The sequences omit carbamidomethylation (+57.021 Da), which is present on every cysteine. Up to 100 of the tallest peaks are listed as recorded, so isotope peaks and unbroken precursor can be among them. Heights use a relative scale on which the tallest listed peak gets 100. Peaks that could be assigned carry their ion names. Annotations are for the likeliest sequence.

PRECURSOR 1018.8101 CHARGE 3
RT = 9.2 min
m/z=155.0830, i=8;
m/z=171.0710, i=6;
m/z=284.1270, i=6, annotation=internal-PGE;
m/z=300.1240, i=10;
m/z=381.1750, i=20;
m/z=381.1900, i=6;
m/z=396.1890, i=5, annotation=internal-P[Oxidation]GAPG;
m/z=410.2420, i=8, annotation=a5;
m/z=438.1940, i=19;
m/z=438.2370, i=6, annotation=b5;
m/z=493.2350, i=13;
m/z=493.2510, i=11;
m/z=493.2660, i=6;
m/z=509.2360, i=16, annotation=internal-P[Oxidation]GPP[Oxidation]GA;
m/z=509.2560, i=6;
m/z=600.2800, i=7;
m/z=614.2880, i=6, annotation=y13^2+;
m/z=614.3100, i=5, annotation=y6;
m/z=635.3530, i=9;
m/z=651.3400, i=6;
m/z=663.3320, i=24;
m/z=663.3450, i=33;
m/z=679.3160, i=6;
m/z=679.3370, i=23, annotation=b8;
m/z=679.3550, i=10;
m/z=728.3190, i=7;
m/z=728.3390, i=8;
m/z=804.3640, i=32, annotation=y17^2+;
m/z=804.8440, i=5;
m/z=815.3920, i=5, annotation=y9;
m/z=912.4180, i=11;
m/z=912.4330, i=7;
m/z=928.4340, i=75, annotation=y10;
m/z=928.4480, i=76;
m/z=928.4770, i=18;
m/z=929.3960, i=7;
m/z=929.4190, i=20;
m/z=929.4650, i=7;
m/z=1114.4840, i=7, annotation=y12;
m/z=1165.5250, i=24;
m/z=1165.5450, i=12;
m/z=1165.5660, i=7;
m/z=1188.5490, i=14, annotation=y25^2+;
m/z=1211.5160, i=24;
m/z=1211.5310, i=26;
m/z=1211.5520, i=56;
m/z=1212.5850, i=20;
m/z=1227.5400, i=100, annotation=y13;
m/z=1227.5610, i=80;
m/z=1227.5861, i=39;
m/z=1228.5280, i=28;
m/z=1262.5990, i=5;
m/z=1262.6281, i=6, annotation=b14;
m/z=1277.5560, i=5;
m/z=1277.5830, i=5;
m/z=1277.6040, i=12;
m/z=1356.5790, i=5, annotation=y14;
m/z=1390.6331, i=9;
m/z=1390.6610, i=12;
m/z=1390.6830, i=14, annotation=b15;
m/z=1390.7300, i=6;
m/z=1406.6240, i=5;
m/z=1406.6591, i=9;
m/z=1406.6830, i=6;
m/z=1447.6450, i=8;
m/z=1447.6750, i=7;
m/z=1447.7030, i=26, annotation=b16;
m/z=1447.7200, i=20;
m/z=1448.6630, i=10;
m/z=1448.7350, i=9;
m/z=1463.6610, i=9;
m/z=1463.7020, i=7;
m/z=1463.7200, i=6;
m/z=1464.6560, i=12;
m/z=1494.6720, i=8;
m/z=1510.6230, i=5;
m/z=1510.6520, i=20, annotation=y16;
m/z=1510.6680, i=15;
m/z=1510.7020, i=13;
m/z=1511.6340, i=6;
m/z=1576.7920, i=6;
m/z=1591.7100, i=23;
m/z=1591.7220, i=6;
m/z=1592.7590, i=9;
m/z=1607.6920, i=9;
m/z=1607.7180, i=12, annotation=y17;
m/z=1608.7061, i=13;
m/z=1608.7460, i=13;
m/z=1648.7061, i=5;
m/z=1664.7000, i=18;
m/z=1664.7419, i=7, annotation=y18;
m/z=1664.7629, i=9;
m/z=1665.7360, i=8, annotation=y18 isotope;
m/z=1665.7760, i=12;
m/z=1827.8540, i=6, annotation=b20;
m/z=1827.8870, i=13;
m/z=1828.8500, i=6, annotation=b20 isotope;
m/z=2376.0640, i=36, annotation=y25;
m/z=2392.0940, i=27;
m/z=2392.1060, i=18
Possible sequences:
- GLP[Oxidation]GPP[Oxidation]GAPGPQGFQGPPGEP[Oxidation]GEP[Oxidation]GGSGPMGPR [outside chance]
- GLP[Oxidation]GPPGAP[Oxidation]GPQGFQGPPGEP[Oxidation]GEP[Oxidation]GGSGPMGPR [outside chance]
Observed mass: 3053.408 Da

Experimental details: The sample was taken from Mus musculus. A P4ha2 knockout mouse line was made by CRISPR-Cas9 to test how loss of this prolyl 4-hydroxylase subunit affects collagen proline hydroxylation. Collagens isolated from skin, sclera and cornea were digested and analysed by LC-MS/MS. Recorded for this sample: strain: C57BL/6; extract: collagen, NaCl precipitated, trypsin digest. The proteins underwent trypsin digestion. Instrument: TripleTOF 6600.